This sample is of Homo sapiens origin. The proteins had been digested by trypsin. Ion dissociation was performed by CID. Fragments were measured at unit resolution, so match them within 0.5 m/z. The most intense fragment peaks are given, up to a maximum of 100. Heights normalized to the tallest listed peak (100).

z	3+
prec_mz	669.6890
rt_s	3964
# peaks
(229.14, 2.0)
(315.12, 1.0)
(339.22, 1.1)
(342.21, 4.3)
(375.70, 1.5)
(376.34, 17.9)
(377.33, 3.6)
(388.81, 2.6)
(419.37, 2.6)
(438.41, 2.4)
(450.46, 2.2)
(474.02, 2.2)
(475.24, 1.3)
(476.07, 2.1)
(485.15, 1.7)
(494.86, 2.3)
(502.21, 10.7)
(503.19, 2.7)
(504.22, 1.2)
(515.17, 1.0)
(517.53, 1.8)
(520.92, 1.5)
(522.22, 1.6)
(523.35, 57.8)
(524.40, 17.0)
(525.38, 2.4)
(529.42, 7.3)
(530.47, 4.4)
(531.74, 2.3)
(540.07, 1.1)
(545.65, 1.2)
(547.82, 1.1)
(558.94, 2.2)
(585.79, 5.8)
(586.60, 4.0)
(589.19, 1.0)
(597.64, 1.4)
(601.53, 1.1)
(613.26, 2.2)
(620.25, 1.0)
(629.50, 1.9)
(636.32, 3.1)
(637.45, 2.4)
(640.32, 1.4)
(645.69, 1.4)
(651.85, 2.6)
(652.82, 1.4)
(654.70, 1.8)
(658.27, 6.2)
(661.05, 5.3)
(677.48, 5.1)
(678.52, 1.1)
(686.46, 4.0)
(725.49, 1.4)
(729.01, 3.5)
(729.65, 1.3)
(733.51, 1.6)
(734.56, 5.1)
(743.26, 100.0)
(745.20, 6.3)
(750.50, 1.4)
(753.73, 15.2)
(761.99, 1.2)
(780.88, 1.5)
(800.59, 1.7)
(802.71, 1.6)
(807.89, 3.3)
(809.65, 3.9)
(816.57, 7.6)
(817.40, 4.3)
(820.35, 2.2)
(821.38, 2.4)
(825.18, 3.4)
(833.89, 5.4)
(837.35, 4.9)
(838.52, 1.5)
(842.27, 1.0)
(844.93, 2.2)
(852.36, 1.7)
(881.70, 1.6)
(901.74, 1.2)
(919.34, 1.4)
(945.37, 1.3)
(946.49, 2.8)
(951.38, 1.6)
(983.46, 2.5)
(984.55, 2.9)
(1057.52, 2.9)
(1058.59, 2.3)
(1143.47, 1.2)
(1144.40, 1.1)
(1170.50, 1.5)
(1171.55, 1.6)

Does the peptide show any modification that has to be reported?
Yes, it carries carbamidomethylation on C4 and a TMT 6/10/11-plex tag on K16.

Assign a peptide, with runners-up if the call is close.
  NNLC[Carbamidomethyl]PSGSNIISNLFK[TMT6plex] (firm)

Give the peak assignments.
b2 at 229.14, b3 at 342.21, y1 at 376.34, y1 M+1 at 377.33, b4 at 502.21, b4 M+1 at 503.19, y2 at 523.35, y2 M+1 at 524.40, b10++ at 529.42, b11++ at 585.79, y3 at 636.32, b7 or b14++ at 743.26, y12++ at 753.73, b15++ at 816.57, b10 at 1057.52, b10 M+1 at 1058.59

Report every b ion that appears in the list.
b2, b3, b4, b10, b11 and b15.